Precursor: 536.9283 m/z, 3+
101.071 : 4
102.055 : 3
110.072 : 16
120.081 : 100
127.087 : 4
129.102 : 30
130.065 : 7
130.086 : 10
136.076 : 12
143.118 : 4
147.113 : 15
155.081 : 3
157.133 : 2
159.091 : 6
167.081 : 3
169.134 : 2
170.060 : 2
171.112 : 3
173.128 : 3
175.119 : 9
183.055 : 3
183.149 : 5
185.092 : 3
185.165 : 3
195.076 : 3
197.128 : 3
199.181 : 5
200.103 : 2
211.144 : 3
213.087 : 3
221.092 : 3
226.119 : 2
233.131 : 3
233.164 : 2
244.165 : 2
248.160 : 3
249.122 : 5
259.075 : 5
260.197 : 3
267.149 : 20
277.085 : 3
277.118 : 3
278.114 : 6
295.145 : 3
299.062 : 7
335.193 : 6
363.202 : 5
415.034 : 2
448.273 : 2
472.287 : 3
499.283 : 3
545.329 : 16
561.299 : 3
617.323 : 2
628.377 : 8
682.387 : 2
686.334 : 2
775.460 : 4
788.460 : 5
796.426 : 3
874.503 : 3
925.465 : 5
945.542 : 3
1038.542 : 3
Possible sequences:
- FFEM[Oxidation]IENHPLSTK	0.99
Modifications: oxidation on M4; Molecular formula: C73H109N17O22S; Monoisotopic mass: 1607.7654 Da; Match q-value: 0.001; From protein: Ubiquitin conjugation factor E4 B (UBE4B, O95155); Location: 952-964; Protein's organism: Homo sapiens; Precursor neutral mass: 1607.763 Da
Annotation:
102.06  imm(E)
110.07  imm(H)
120.08  imm(F)
129.10  y1-H2O
130.09  y1-NH3
147.11  y1
183.15  internal PL-CO
211.14  internal PL
248.16  y2
249.12  internal FE-CO
259.08  internal EM[Oxidation]-H2O
267.15  a2
277.09  internal EM[Oxidation]
277.12  internal FE
295.15  b2
335.19  y3
448.27  y4
545.33  y5
682.39  y6
796.43  y7
925.47  y8
1038.54  y9

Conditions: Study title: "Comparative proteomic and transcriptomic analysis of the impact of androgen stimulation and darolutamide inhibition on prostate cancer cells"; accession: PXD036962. Organism: Homo sapiens. Sample details: strain: VCaP; material: prostate cancer cell line. The peptides come from proteins digested with trypsin. Acquired on Q Exactive Plus with HCD.